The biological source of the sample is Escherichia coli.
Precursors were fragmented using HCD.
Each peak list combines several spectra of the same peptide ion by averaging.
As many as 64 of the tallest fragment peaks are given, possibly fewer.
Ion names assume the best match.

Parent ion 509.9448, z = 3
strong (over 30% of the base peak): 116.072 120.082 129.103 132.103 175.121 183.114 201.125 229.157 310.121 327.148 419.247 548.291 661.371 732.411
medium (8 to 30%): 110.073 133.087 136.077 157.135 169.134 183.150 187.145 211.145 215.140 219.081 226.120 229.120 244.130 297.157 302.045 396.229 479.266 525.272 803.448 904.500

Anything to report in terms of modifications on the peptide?
The answer is no.

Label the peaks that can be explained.
- 175.121: y1 +R
- 419.247: y3 +ML
- 548.291: y4 +E
- 661.371: y5 +I
- 732.411: y6 +A
- 803.448: y7 +A
- 904.500: y8 +T
- 229.120: b2 +LD
- 525.272: b6
- 201.125: a2
- 226.120: internal-PAG
- 244.130: internal-TAA
- 297.157: internal-PAGA
- 396.229: internal-PAGAV

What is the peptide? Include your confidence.
* LDPAGAVTAAIEMLR - 99%

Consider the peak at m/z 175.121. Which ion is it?
Assignment for m/z 175.121: y1, i.e. the last residue (R), charge 1+.

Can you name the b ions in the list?
b2 and b6.

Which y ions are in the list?
y1, y3, y4, y5, y6, y7 and y8.